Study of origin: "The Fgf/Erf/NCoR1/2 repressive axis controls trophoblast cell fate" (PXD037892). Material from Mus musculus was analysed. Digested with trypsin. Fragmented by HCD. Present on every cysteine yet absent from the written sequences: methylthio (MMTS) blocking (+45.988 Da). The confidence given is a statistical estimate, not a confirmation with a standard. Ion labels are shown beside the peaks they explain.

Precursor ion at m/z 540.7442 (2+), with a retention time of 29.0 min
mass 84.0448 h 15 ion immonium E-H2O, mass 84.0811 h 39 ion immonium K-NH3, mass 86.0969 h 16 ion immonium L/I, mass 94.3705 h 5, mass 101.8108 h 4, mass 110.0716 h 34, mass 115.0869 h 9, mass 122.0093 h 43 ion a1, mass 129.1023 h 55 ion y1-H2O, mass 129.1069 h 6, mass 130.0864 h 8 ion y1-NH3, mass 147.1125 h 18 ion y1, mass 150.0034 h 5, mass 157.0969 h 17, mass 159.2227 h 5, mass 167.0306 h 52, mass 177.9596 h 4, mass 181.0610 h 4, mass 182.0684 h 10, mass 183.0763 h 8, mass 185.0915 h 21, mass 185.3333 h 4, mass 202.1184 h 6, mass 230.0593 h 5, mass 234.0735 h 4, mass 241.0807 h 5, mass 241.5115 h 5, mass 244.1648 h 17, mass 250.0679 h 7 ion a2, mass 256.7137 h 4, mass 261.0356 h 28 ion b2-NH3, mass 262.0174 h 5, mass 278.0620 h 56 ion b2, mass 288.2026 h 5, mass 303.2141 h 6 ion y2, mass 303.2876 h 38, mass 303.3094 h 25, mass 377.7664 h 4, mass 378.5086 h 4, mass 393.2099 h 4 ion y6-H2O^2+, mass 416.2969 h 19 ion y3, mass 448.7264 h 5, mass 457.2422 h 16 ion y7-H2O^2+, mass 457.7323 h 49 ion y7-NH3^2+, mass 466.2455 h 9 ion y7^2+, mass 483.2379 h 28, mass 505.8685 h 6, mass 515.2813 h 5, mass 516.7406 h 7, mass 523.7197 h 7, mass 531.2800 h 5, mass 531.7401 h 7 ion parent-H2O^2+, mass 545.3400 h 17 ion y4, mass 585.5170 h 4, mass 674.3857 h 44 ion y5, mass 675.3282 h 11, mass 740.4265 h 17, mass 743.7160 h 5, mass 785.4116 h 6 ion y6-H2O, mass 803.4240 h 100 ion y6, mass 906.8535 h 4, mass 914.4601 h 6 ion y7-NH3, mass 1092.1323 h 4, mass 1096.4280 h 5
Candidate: CQEEELRK
Assignment confidence: very high, 99%
Alternative assignments: none found
Calculated mass: 1079.4740 Da
Error: -0.1 ppm
Bond coverage: 7 of 7
From protein: Chromosome-associated kinesin KIF4 (Kif4, P33174)
Residues: 966-973
Neutral mass: 1079.474 Da